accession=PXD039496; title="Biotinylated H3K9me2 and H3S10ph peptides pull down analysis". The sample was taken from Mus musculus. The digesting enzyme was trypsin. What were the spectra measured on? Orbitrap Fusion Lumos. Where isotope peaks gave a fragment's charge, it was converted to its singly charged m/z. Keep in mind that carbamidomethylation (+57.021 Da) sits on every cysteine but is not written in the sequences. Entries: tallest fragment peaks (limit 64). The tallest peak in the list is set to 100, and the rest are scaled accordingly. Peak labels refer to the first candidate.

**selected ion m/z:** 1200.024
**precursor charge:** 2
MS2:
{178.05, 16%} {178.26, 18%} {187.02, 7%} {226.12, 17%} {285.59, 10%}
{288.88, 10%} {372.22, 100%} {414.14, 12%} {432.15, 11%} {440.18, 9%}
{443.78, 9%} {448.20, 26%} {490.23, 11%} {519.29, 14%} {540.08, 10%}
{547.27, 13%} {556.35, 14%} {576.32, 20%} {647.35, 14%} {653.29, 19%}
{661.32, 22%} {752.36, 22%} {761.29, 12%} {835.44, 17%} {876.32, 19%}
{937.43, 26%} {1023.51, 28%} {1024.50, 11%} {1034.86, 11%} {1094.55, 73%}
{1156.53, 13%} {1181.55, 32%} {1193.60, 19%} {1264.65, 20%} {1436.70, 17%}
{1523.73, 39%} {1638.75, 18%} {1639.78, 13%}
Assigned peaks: [(372.22, "y3 +PQK"), (519.29, "y4 +F"), (576.32, "y5 +G"), (647.35, "y6 +A"), (835.44, "y8 +ST"), (1023.51, "y10 +ST"), (1094.55, "y11 +A"), (1193.60, "y12 +V"), (1264.65, "y13 +A"), (1436.70, "y15 +GD"), (1523.73, "y16 +S"), (1638.75, "y17 +D"), (432.15, "b4"), (761.29, "b7 +SNQ"), (876.32, "b8 +D"), (414.14, "b4-H2O"), (226.12, "internal PQ")]
Proposed sequence: SPSCSNQDSGDAVASTSTAGFPQK
Match confidence: 0.99
Other candidates: nothing close
Modified residues: only the fixed ones | Molecular formula: C96H151N29O41S | Share of listed intensity explained: 58% | Bonds covered: 13 of 23 | Protein: Melanoma-associated antigen B4 (Mageb4, A2A9R3) | Location: 38-61 | Observed mass: 2398.033 Da | Residues whose order the peaks leave open: S1-C4, S5-Q7, G10-D11, S15-T16, S17-T18, P22-K24